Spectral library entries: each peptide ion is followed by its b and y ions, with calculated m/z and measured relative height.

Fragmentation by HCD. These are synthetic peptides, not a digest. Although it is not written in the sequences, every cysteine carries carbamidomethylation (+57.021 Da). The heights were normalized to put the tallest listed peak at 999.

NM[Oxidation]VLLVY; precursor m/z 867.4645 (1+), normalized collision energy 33
262.086 [799] [b2]
281.150 [30] [y2]
361.154 [999] [b3]
474.238 [559] [b4]
587.322 [170] [b5]
686.391 [30] [b6]

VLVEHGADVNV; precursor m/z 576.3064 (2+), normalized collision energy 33
118.086 [160] [y1]
213.160 [310] [b2]
232.129 [280] [y2]
312.228 [30] [b3]
411.211 [80] [b8^2]
441.271 [20] [b4]
578.330 [150] [b5]
635.351 [100] [b6]
706.388 [120] [b7]
711.342 [40] [y7]
821.415 [999] [b8]
840.385 [30] [y8]
920.484 [450] [b9]
939.453 [100] [y9]
1034.526 [250] [b10]
1052.537 [40] [y10]

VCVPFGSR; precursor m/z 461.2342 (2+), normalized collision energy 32
175.119 [110] [y1]
260.106 [539] [b2]
282.150 [110] [y5^2]
319.172 [30] [y3]
359.175 [30] [b3]
466.241 [60] [y4]
563.294 [999] [y5]
662.362 [350] [y6]
822.393 [110] [y7]

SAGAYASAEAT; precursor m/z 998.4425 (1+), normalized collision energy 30
159.076 [264] [b2]
191.103 [57] [y2]
216.098 [459] [b3]
287.135 [999] [b4]
450.198 [769] [b5]
521.235 [643] [b6]
549.251 [80] [y6]
608.267 [241] [b7]
679.305 [207] [b8]
808.347 [344] [b9]
879.384 [115] [b10]

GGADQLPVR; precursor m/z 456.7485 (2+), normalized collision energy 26
115.050 [50] [b2]
175.119 [90] [y1]
186.087 [150] [b3]
274.187 [30] [y2]
301.114 [170] [b4]
306.695 [30] [y5^2]
364.208 [50] [y6^2]
371.240 [999] [y3]
399.727 [30] [y7^2]
429.173 [60] [b5]
484.324 [500] [y4]
542.257 [80] [b6]
612.383 [370] [y5]
727.410 [370] [y6]
798.447 [60] [y7]

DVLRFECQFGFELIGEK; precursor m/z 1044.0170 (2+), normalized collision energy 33
147.113 [519] [y1]
215.103 [140] [b2]
276.155 [150] [y2]
333.177 [999] [y3]
446.261 [539] [y4]
484.288 [220] [b4]
559.345 [210] [y5]
598.282 [120] [b9^2]
626.793 [170] [b10^2]
760.399 [250] [b6]
764.848 [160] [b12^2]
892.477 [210] [y8]
920.429 [120] [b7]
1048.488 [360] [b8]
1195.556 [290] [b9]
1252.578 [420] [b10]
1399.646 [160] [b11]
1528.689 [519] [b12]
1641.773 [230] [b13]
1754.857 [130] [b14]

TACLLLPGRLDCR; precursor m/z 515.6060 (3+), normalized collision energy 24
173.092 [180] [b2]
333.123 [90] [b3]
335.150 [130] [y2]
437.222 [180] [y7^2]
446.207 [40] [b4]
493.764 [230] [y8^2]
550.306 [539] [y9^2]
559.291 [20] [b5]
606.848 [470] [y10^2]
672.375 [10] [b6]
686.863 [999] [y11^2]
722.382 [80] [y12^2]

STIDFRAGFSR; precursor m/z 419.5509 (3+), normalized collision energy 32
175.119 [40] [y1]
189.087 [70] [b2]
347.193 [20] [y6^2]
420.727 [999] [y7^2]
466.241 [40] [y4]
478.241 [400] [y8^2]
534.783 [380] [y9^2]
537.278 [90] [y5]
585.307 [100] [y10^2]